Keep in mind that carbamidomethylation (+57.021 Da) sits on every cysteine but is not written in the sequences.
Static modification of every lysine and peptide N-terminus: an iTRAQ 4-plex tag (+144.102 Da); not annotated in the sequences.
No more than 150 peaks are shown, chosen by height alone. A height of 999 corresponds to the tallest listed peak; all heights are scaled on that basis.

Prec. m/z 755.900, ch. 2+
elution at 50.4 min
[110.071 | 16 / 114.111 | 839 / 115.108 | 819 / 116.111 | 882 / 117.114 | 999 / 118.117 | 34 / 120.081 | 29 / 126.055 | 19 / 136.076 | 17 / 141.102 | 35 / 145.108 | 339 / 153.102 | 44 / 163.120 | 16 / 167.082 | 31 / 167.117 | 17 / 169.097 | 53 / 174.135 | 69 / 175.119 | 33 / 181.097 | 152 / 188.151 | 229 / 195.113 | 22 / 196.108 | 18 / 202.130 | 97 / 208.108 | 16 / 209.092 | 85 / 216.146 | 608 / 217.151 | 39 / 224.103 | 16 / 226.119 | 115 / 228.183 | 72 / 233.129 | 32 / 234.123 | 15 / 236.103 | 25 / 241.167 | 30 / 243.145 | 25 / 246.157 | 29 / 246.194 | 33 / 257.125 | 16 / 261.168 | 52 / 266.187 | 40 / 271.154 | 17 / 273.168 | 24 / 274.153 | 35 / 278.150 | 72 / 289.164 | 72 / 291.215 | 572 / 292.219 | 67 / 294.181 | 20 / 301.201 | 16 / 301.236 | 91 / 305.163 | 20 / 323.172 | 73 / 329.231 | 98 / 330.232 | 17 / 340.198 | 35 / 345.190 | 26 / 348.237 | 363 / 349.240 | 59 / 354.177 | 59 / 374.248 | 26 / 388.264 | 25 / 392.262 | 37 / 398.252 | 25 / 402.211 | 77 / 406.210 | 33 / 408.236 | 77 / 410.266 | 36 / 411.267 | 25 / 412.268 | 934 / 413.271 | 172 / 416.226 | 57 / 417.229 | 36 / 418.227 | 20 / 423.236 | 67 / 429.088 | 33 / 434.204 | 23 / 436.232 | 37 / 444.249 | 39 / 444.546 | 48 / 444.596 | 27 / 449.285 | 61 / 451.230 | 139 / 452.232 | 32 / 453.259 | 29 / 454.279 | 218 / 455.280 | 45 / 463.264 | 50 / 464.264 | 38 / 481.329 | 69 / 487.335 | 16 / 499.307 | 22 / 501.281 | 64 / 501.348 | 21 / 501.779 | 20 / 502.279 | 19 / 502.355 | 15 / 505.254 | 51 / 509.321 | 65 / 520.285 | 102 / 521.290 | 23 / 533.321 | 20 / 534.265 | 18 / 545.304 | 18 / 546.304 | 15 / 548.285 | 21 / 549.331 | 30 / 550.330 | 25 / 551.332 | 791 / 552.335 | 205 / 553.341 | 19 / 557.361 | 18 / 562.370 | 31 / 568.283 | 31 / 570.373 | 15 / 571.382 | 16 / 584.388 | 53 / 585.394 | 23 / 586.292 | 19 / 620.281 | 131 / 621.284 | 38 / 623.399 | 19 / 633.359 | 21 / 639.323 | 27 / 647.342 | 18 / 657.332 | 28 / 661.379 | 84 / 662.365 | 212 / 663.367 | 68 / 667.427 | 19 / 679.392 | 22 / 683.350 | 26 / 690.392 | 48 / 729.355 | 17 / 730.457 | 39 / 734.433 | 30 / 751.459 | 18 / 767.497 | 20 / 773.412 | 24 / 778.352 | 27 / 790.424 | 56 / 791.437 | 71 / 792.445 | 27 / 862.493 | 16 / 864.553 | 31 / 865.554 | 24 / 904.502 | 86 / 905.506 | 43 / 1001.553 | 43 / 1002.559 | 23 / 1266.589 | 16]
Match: AIT[Phospho]PPQQPYK (almost certain, 99%)
Elemental formula: C61[13C]6H108N15[15N]2O20P
Calculated monoisotopic mass: 1509.7836 Da
Explained intensity: 70%
Cleavages seen: 8 of 9
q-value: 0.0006
Peak assignments: 291.215 is y1, 454.279 is y2, 551.332 is y3, 679.392 is y4, 904.502 is y6, 1001.553 is y7, 501.281 is y7²⁺, 216.146 is b1, 329.231 is b2, 533.321 is y3-H2O, 661.379 is y4-H2O, 662.365 is y4-NH3, 790.424 is y5-NH3, 639.323 is y9-H2O²⁺, 412.268 is b3-H3PO4, 509.321 is b4-H3PO4, 734.433 is b6-H3PO4, 862.493 is b7-H3PO4, 188.151 is a1, 301.236 is a2, 167.117 is internal PP-CO, 195.113 is internal PP, 226.119 is internal PQ, 257.125 is internal QQ, 323.172 is internal PPQ, 354.177 is internal PQQ, 451.230 is internal PPQQ, 548.285 is internal PPQQP, 136.076 is Imm-Y, 145.108 is tag ion, 114.111 is reporter ion, 115.108 is reporter ion, 116.111 is reporter ion, 117.114 is reporter ion, 118.117 is reporter ion iso1, 217.151 is b1 iso1, 292.219 is y1 iso1, 330.232 is b2 iso1, 413.271 is b3-H3PO4 iso1, 452.232 is internal PPQQ iso1, 455.280 is y2 iso1, 501.779 is y7²⁺ iso1, 502.279 is y7²⁺ iso2, 552.335 is y3 iso1, 553.341 is y3 iso2, 663.367 is y4-NH3 iso1, 905.506 is y6 iso1, 1002.559 is y7 iso1

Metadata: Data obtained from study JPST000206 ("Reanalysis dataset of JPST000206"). Taxon: Homo sapiens. The sample: strain: HCT116; material: cells; extract: IMAC phosphopeptide enrichment; itraq mix: metastatic clone (116, 117) and non-metastatic parent clone (114, 115). Protein cleavage by trypsin. Source instrument: LTQ Orbitrap Velos.